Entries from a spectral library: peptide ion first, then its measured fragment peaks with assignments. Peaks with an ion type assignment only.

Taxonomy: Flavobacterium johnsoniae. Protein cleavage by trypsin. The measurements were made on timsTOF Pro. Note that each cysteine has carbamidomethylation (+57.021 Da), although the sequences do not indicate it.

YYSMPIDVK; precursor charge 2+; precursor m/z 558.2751
299.137; 400 <a2>
326.173; 76 <PID internal>
361.212; 34 <y3>
396.148; 33 <b3-H2O>
414.173; 32 <b3>
425.242; 88 <PIDV internal>
527.194; 45 <b4-H2O>
571.347; 294 <y5>
702.389; 167 <y6>
789.417; 999 <y7>
935.459; 36 <y8-NH3>
952.477; 236 <y8>
Match confidence: 99%

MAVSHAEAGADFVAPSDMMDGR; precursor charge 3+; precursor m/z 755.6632
232.137; 27 <y2>
478.210; 55 <y4>
594.261; 248 <b12++>
609.250; 29 <y5>
724.275; 55 <y6>
726.318; 41 <b7>
797.363; 30 <b8>
811.310; 61 <y7>
908.360; 999 <y8>
925.418; 18 <b10>
979.397; 406 <y9>
982.407; 26 <y19++>
1040.445; 336 <b11>
1159.516; 107 <a12>
1187.515; 148 <b12>
1268.564; 16 <b13-H2O>
1286.580; 370 <b13>
1357.623; 256 <b14>
Match confidence: 99%

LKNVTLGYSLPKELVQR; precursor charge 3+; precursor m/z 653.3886
242.184; 60 <b2>
615.687; 215 <y16+++>
644.364; 70 <y5>
726.462; 72 <b7>
752.435; 223 <y13++>
850.485; 148 <y15-NH3++>
858.985; 766 <y15++>
869.529; 146 <y7>
889.509; 103 <b8>
923.019; 84 <y16++>
982.602; 117 <y8>
1069.629; 55 <y9>
1071.629; 91 <b10-H2O>
1089.614; 62 <b10>
1602.915; 245 <y14>
1958.144; 999 <precursor>
Match confidence: 99%